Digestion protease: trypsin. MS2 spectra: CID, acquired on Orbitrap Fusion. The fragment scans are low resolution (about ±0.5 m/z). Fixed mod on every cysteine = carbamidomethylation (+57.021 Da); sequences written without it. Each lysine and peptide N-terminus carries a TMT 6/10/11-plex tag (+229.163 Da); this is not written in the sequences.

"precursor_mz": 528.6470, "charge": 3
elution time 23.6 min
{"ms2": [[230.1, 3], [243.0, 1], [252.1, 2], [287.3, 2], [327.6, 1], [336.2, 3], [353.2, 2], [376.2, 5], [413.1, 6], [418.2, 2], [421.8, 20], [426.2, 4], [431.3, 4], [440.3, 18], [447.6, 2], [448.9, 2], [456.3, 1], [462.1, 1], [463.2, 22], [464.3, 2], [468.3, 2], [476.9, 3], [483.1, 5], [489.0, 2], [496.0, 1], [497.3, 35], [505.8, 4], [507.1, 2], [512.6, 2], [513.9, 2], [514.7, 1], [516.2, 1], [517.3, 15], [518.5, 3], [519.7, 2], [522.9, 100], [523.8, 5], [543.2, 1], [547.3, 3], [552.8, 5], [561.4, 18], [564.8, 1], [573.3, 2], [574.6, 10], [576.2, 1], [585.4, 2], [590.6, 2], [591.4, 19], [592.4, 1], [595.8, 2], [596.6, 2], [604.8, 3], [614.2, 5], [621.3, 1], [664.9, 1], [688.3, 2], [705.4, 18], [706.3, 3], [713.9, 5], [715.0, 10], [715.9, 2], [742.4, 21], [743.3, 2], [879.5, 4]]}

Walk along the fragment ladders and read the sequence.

Charge 3+ and m/z 528.6470 put the neutral mass of the precursor at 1582.919 Da.

We read the y series from the C-terminus, starting from water plus a proton (19.018):
y1 376.2: +357.2 = K(+229.16)
y2 463.2: +87.0 = S
y3 591.4: +128.2 = Q
y4 705.4: +114.0 = N
Delta mass, final y ion to intact peptide (MH+): 878.5 = a gap that this step does not resolve

b series from the N-terminal end, starting value H+ (1.007):
b ion 614.2: +613.2 = a gap that this step does not resolve
b ion 742.4: +128.2 = Q
b ion 879.5: +137.1 = H

Together the steps give <613.2>QHNQSK, with each open stretch written as its mass.

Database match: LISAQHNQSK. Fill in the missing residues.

(tmt)-LISA weighs 613.400, for the gap of 613.2.
The whole peptide comes to 1582.920 Da, against 1582.919 measured.

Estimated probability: 99%
Fragment annotation: 376.2 -> y1; 463.2 -> y2; 591.4 -> y3; 705.4 -> y4; 353.2 -> y4^2+; 421.8 -> y5^2+; 614.2 -> b4; 742.4 -> b5; 879.5 -> b6; 440.3 -> b6^2+; 497.3 -> b7^2+; 561.4 -> b8^2+; 604.8 -> b9^2+; 595.8 -> b9-18^2+; 522.9 -> prec-18^3+; 464.3 -> y2 iso1; 592.4 -> y3 iso1; 706.3 -> y4 iso1; 743.3 -> b5 iso1